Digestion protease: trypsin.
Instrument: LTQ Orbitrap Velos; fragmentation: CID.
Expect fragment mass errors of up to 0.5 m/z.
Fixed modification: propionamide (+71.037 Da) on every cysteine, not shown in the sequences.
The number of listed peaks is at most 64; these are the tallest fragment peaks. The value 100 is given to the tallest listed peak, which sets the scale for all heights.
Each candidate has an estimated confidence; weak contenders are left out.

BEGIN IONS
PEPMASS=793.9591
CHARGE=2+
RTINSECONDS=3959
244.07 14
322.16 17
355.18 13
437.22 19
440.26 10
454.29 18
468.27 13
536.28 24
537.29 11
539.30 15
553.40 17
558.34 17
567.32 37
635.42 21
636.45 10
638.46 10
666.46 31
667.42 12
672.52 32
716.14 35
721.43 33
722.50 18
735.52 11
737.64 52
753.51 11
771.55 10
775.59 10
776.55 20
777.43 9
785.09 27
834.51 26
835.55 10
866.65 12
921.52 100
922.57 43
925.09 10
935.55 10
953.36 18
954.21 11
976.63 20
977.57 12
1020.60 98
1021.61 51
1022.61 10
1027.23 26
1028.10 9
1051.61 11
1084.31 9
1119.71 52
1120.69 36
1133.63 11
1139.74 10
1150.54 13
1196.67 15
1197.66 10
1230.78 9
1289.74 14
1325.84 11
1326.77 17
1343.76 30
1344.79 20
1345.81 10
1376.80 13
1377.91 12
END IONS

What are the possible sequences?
{"LPSGLVVSIYSNIPK": "near certain"}

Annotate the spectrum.
244.07 [y_2], 558.34 [y_5], 721.43 [y_6], 834.51 [y_7], 921.52 [y_8], 1020.60 [y_9], 1119.71 [y_10], 1289.74 [y_12], 1376.80 [y_13], 737.64 [y_14++], 355.18 [b_4], 468.27 [b_5], 567.32 [b_6], 666.46 [b_7], 753.51 [b_8], 866.65 [b_9], 1230.78 [b_12], 1343.76 [b_13], 454.29 [y_4-NH3], 735.52 [b_8-H2O], 1325.84 [b_13-H2O], 1326.77 [b_13-NH3], 440.26 [a_5], 539.30 [a_6], 638.46 [a_7], 785.09 [parent-H2O++], 667.42 [b_7 M+1], 722.50 [y_6 M+1], 835.55 [y_7 M+1], 922.57 [y_8 M+1], 1021.61 [y_9 M+1], 1120.69 [y_10 M+1], 1344.79 [b_13 M+1], 1377.91 [y_13 M+1]

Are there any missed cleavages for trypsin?
None were missed.

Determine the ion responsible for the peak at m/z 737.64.
It is y_14++ at m/z 737.64: the last 14 residues (PSGLVVSIYSNIPK), charge 2+.